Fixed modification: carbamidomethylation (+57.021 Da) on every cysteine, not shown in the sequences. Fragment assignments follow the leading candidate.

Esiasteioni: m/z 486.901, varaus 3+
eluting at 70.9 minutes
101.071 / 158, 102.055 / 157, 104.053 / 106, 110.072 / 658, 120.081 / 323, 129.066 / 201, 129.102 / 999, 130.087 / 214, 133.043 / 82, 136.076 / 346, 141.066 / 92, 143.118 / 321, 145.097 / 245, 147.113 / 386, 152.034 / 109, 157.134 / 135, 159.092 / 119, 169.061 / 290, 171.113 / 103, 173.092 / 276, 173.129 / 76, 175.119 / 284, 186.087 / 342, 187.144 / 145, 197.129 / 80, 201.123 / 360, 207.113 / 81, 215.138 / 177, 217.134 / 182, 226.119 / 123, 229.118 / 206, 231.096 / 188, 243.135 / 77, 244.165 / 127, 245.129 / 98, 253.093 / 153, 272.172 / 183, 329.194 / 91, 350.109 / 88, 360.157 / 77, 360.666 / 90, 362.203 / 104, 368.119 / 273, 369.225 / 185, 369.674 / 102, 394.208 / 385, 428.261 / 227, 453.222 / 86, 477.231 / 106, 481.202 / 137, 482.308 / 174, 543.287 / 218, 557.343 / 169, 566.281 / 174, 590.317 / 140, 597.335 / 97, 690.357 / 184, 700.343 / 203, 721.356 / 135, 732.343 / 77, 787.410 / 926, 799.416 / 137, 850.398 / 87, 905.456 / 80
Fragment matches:
147.113,y(1)
362.203,y(3)
477.231,y(4)
590.317,y(5)
721.356,y(6)
850.398,y(7)
253.093,b(2)
368.119,b(3)
481.202,b(4)
369.674,b(6)^2+
129.102,y(1)-18
130.087,y(1)-17
173.092,y(3)-17^2+
350.109,b(3)-18
360.666,b(6)-18^2+
360.157,internal-MLD
102.055,immonium E
104.053,immonium M
110.072,immonium H
Sequence: HDDLKEMLDTNK 0.99
PTMs: none
Elemental formula: C60H99N17O23S
Bond coverage: 9 of 11
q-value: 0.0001
From protein: AP-3 complex subunit beta-2 (AP3B2, Q13367)
Position in protein: 39-50
Species: Homo sapiens
Neutral mass: 1457.681 Da
Residues whose order the peaks leave open: H1-D2, T10-N11
Probable co-eluting peptide: GQPFDVGPR (2+), giving y(1) 175.119, b(2) 186.087, y(2) 272.172, y(3) 329.194, y(4) 428.261, y(5) 543.287, y(6) 690.357, y(7) 787.410

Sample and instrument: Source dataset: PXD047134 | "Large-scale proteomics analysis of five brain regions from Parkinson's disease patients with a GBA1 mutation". The sample comes from Homo sapiens. Non-targeted proteomics of post-mortem brain tissue from Parkinson's disease patients with a GBA1 mutation, idiopathic Parkinson's disease patients and matched controls. The study asks how protein levels and pathways differ between these groups across five brain regions. enzyme=trypsin. The measurements used Q Exactive HF as the mass spectrometer and HCD for fragmentation.